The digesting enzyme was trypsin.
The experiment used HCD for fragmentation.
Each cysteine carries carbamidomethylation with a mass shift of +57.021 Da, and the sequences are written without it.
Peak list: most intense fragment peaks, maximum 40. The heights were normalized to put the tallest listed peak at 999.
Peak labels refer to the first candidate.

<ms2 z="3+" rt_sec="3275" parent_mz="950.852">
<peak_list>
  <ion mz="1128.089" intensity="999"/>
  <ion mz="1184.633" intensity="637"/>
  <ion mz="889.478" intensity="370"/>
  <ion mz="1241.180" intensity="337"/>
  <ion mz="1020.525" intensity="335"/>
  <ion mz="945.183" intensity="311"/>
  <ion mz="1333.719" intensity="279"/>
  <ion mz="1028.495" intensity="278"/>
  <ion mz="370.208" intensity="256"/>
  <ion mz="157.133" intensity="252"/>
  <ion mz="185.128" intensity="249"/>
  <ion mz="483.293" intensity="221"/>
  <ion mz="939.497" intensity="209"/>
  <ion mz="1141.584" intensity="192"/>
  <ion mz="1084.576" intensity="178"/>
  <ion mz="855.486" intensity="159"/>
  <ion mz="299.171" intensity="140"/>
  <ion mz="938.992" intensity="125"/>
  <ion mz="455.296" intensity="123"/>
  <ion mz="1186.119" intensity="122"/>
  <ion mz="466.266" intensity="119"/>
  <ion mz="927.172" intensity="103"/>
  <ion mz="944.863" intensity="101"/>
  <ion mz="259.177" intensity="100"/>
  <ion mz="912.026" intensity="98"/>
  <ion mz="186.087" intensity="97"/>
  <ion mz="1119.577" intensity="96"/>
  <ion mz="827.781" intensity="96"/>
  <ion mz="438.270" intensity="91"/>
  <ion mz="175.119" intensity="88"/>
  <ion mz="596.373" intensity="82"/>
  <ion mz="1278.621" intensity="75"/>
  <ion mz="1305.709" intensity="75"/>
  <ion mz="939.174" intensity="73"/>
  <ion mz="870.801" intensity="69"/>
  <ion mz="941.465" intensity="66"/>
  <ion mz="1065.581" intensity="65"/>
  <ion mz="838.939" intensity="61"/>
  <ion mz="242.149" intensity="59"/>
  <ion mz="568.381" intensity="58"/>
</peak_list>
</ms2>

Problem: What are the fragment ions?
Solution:
157.13	a2
175.12	y1
185.13	b2
186.09	GQ internal
242.15	b3
299.17	LGQ internal
370.21	b4
455.30	a5
466.27	b5-NH3
483.29	b5
568.38	a6
596.37	b6
838.94	y13++
855.49	b15++
889.48	y22+++
912.03	b16++
927.17	y23+++
938.99	y15++
939.50	y15++ 13C
941.47	y7
944.86	p-H2O+++
945.18	p-NH3+++
1020.53	y16++
1028.50	y8
1084.58	y17++
1119.58	y18-NH3++
1128.09	y18++
1141.58	y9
1184.63	y19++
1241.18	y20++
1278.62	y10
1333.72	y22++

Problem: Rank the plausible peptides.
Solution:
1. ALGQLISKYSLRELHLSFTQGFWR 99%